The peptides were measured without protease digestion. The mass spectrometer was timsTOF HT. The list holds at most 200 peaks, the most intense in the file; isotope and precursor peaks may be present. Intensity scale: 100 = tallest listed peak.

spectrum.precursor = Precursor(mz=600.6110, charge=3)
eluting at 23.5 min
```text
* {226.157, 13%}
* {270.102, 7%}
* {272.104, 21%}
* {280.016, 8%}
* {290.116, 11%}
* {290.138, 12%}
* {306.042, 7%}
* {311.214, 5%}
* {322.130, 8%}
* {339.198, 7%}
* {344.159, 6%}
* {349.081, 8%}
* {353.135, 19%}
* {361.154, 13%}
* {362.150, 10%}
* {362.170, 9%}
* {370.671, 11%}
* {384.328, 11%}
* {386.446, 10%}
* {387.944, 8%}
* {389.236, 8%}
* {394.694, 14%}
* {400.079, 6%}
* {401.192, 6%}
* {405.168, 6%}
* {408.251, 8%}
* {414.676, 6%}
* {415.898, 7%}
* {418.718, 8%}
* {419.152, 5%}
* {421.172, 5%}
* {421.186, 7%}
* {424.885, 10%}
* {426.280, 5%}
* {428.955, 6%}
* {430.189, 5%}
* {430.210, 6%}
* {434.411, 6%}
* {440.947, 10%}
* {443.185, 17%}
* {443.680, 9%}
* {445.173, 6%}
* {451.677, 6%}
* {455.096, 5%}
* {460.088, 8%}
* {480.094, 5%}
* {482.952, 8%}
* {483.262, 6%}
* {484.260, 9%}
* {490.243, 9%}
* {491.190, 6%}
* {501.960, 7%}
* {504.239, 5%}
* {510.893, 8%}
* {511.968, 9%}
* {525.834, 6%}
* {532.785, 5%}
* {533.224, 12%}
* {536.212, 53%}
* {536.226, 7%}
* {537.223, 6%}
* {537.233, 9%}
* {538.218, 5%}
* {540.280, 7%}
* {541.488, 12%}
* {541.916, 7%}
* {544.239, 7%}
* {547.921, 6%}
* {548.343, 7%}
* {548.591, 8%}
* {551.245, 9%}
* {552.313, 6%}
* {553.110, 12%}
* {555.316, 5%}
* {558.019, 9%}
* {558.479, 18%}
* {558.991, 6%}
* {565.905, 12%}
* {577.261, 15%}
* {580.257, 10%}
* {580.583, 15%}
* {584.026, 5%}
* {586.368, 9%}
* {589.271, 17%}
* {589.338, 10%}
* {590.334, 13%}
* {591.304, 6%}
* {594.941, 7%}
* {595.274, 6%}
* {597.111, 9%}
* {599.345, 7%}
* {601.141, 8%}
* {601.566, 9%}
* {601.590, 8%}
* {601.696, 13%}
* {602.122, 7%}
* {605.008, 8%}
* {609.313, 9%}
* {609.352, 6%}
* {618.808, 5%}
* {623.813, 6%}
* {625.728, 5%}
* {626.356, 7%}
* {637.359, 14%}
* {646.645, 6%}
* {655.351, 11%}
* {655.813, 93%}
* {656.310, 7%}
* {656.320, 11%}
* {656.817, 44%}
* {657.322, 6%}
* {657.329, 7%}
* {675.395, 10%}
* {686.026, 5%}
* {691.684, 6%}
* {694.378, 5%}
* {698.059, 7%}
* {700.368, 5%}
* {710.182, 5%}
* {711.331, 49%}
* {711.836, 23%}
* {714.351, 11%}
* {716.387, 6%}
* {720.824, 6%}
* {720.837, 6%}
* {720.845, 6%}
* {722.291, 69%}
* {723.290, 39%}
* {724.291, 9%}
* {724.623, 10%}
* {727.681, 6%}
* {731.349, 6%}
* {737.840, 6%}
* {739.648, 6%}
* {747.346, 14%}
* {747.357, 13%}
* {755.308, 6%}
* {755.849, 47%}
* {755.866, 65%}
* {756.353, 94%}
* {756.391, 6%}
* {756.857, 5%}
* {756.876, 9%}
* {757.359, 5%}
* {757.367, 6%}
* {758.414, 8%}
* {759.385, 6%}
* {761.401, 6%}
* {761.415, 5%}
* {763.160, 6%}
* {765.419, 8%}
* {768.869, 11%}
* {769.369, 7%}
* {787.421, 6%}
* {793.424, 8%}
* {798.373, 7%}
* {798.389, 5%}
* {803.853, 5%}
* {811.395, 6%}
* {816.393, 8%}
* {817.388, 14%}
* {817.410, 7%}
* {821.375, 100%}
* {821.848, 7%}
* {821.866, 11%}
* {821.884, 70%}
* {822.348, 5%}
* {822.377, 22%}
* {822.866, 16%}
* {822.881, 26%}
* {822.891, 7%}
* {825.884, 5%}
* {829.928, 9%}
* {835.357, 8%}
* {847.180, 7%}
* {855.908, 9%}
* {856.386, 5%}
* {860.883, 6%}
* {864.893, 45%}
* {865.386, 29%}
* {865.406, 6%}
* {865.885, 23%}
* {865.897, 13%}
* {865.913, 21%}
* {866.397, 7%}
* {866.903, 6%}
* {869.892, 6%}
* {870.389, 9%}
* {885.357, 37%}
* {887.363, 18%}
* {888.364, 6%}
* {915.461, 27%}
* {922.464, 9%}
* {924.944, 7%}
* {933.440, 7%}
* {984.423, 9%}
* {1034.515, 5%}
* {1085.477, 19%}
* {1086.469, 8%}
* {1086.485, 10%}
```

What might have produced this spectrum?
* ASMAEPKTVYWDRDM, firm, 99%

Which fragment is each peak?
int(PK) = 226.157; b3-H2O = 272.104; b3 = 290.116; y5-NH3 2+ = 353.135; b4 = 361.154; y3 = 421.186; y6 2+ = 443.185; y12 3+ = 504.239; y4 = 536.212; y13 3+ = 547.921; int(PKTVY) = 589.338; y10 2+ = 655.813; y10 2+ M+1 = 656.310; y10 2+ M+1 = 656.320; y11-H2O 2+ = 711.331; y11-H2O 2+ M+1 = 711.836; y5 = 722.291; y5 M+1 = 723.290; y5 M+2 = 724.291; y12-NH3 2+ = 747.346; y12 2+ = 755.849; b8-H2O = 798.389; b8 = 816.393; y13 2+ = 821.375; y13 2+ M+1 = 821.884; b14 2+ = 825.884; y14-NH3 2+ = 856.386; y14 2+ = 864.893; y14 2+ M+1 = 865.386; y14 2+ M+2 = 865.885; y6 = 885.357; b9 = 915.461; y7 = 984.423; y8 = 1085.477; y8 M+1 = 1086.485